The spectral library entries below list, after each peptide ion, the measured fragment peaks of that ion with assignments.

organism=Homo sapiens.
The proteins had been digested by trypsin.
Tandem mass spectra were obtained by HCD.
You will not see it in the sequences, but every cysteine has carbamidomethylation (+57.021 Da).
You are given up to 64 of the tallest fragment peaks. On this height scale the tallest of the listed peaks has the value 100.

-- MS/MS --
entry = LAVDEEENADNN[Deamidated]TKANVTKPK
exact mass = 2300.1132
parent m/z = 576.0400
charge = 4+
m/z	norm. int.	label
102.055	67	Imm-E
110.072	32
114.055	7
120.081	37
129.102	100	y1-H2O
130.050	8
130.087	20	y1-NH3
136.076	27
137.117	23
141.066	20
142.050	8
143.118	22
147.113	37	y1
155.127	8
157.134	53	a2
159.077	13
185.129	75	b2
186.089	8
187.072	23
187.108	7
213.087	7
215.103	19
215.140	13
217.083	14
226.082	13
226.156	20	y2-H2O
230.149	19
241.081	25
244.094	15
244.166	94	y2
245.076	35
259.092	17
267.116	28
295.112	13
374.120	14	internal DEE
399.222	14	b4
473.309	15	y4
493.803	56	y9²⁺
523.923	37
527.925	37
533.928	7
544.249	21
551.314	31	y10²⁺
558.238	7
570.937	91
608.339	47	y11²⁺
613.319	42
656.841	7	y12-H2O²⁺
657.324	18
665.853	40	y12²⁺
686.419	14	y6
701.370	25	y13²⁺
712.325	8
728.345	8
735.862	17
757.456	15	y7
758.387	8	y14²⁺
785.384	25
786.355	7	b7
794.384	7
804.402	19
857.388	17
986.594	15	y9
1000.946	7	y18-NH3²⁺
Posterior probability: 0.95
Also possible: LAVDEEENADN[Deamidated]NTKANVTKPK (confidence 0.05)

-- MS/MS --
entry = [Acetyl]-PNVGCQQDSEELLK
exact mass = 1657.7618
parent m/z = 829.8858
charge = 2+
m/z	norm. int.	label
102.054	4	Imm-E
112.076	89	a1
129.102	8	y1-H2O
130.086	7	y1-NH3
147.113	14	y1
157.096	3	internal VG
180.112	5
181.096	3
208.107	4
218.059	3	internal GC
218.148	3
226.119	14	a2
236.103	18	b2-H2O
237.087	10	b2-NH3
244.165	5
254.114	100	b2
257.123	5	internal QQ
258.108	6
260.197	13	y2
290.149	5
307.176	4
308.159	6
325.187	7	a3
353.182	31	b3
373.281	10	y3
392.194	3	b4-H2O
393.177	5	b4-NH3
410.204	13	b4
502.323	8	y4
570.229	5	b5
587.263	4
625.291	6	y10²⁺
703.336	5	y12²⁺
718.401	15	y6
725.733	3
746.418	4
786.711	4
802.900	5
820.423	6
820.928	6
821.385	8	p-NH3²⁺
833.429	17	y7
944.462	6	y8-NH3
961.487	16	y8
1022.472	3
1067.382	5
1071.537	5	y9-H2O
1072.519	9	y9-NH3
1083.459	5
1089.541	21	y9
1139.628	3
1142.081	3
1157.481	5
1171.631	4
1249.578	13	y10
1286.488	4	b11
1289.573	8	y11-NH3
1306.596	92	y11
1405.661	30	y12
1415.631	7
1485.666	5
1502.688	5	y13-NH3
1519.711	36	y13
1530.682	12
Posterior probability: 0.99

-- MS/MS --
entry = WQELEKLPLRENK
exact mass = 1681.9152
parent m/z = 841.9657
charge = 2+
m/z	norm. int.	label
101.072	5	Imm-Q
110.072	5
129.103	20	y1-H2O
147.113	8	y1
157.134	10
159.092	44	Imm-W
170.060	6
175.119	9
185.129	25
204.114	16
221.671	6
240.134	8
258.109	5	internal QE
261.157	8	y2
262.151	6
284.197	21
287.151	5	a2
298.119	27	b2-NH3
315.146	42	b2
355.234	6
371.193	6	internal QEL
410.135	7
427.162	7	b3-NH3
444.188	37	b3
468.282	5	internal EKLP
546.299	7	y4
557.272	12	b4
622.263	6
628.342	12
645.296	6
675.891	5	y11-H2O²⁺
684.896	18	y11²⁺
686.313	10	b5
709.294	15
739.412	10	y6-NH3
740.415	13	y12-NH3²⁺
748.926	14	y12²⁺
756.437	100	y6
768.918	8	b12²⁺
769.409	13
777.919	28
814.410	6	b6
824.450	9
824.948	15
832.961	13	p-H2O²⁺
833.456	54	p-NH3²⁺
869.521	44	y7
888.397	14
895.372	8
909.483	10	b7-H2O
927.494	28	b7
952.395	24
997.617	33	y8
1051.460	11
1115.459	20
1126.659	29	y9
1215.621	7
1239.745	19	y10
1243.520	6
1266.555	7
1330.548	11
1337.591	5
1368.787	29	y11
1401.591	6
Posterior probability: 0.99

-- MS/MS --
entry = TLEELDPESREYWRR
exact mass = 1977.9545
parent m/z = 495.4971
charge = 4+
m/z	norm. int.	label
101.071	7
102.055	17	Imm-E
110.071	5
120.081	25
129.102	11
136.076	22	Imm-Y
137.116	10
143.118	5
147.113	7
155.127	4
157.133	5
159.091	6	Imm-W
173.128	4
175.119	17	y1
185.128	6
187.144	100	a2
197.128	5	b2-H2O
199.181	5
201.123	18	internal LD-CO
213.087	4	internal DP
215.139	27	b2
229.118	8	internal LD
231.097	10	internal EE-CO
241.082	8	internal EE-H2O
243.133	5	internal LE
259.092	11	internal EE
340.685	7	y4²⁺
351.518	6	y7³⁺
421.211	6
426.883	76	y9³⁺
430.301	4
502.919	6	y11³⁺
503.244	5
526.773	7	y7²⁺
539.930	12
543.385	4
545.933	9	y12³⁺
546.268	13	y12³⁺ isotope
558.296	5
561.770	6
562.263	5
582.944	33
583.278	44
588.948	28	y13³⁺
596.669	4
601.558	7
601.814	7
626.639	4	y14³⁺
630.816	5	y9-H2O²⁺
631.308	18	y9-NH3²⁺
632.300	4
639.819	47	y9²⁺
658.295	6
658.410	6
671.367	5
673.321	6
688.820	5	y10-NH3²⁺
697.333	9	y10²⁺
729.447	5
735.890	4
745.354	4
753.874	9	y11²⁺
754.378	11	y11²⁺ isotope
761.382	7
Posterior probability: 0.99

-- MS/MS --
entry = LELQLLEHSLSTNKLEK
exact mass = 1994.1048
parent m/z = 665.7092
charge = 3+
m/z	norm. int.	label
101.072	8	Imm-Q
102.056	11	Imm-E
104.053	7
110.072	51	Imm-H
120.081	41
129.103	39	y1-H2O
130.087	11	y1-NH3
131.118	7
136.076	34
143.118	5
147.113	19	y1
148.061	5
157.134	11
159.092	10
169.134	5
171.113	5
173.129	8
175.119	19
183.113	5
183.150	7
185.129	7
197.129	9
199.181	6
201.124	9
215.140	53	a2
217.134	6
219.150	7
225.124	6	b2-H2O
227.176	5
230.151	5
233.165	11
242.150	17
243.134	47	b2
257.140	31
260.198	8
276.156	5	y2
285.135	60
353.182	5
355.235	7	internal LQL
356.218	5	b3
366.193	52
384.204	27
389.240	6	y3
438.272	5
578.820	9	y10²⁺
634.340	5	y11-H2O²⁺
699.884	11	y12²⁺
747.414	5	y13-H2O²⁺
756.427	18	y13²⁺
811.450	6	y14-H2O²⁺
811.946	14	y14-NH3²⁺
819.458	9	y7
820.458	13	y14²⁺
876.998	26	y15²⁺
932.529	7
933.013	6	y16-NH3²⁺
941.519	11	y16²⁺
942.444	5
948.536	100
1019.578	9	y9
1047.605	46
1067.519	11
1156.639	7	y10
1194.673	20
Posterior probability: 0.99